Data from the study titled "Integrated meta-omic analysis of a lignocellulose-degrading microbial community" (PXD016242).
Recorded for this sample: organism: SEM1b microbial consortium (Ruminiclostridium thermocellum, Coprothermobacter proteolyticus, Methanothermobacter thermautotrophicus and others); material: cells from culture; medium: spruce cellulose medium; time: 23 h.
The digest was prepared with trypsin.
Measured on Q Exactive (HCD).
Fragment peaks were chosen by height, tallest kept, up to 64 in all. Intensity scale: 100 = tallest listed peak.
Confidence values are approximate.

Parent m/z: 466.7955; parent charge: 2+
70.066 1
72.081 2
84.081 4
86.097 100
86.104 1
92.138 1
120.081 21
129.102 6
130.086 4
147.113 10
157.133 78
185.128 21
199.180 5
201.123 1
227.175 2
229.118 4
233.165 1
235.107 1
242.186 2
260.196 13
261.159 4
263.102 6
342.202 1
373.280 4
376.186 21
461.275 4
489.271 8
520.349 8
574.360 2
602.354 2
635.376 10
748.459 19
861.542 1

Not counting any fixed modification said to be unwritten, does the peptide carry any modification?
No, nothing to report.

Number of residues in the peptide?
8 residues.

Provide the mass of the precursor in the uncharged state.
931.576 Da, calculated as (m/z − 1.00728) × 2.

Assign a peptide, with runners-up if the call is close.
ALIDFLLK
Match probability: 99%
Other candidates: none in contention

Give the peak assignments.
84.081 imm(K-NH3), 86.097 imm(L/I), 120.081 imm(F), 129.102 y1-H2O, 130.086 y1-NH3, 147.113 y1, 157.133 a2, 185.128 b2, 199.180 int. LI-CO, 201.123 int. ID-CO, 227.175 int. LI, 229.118 int. ID, 233.165 int. FL-CO, 235.107 int. DF-CO, 242.186 y2-H2O, 260.196 y2, 261.159 int. FL, 263.102 int. DF, 342.202 int. LID, 373.280 y3, 376.186 int. IDF, 489.271 int. LIDF, 520.349 y4, 635.376 y5, 748.459 y6, 861.542 y7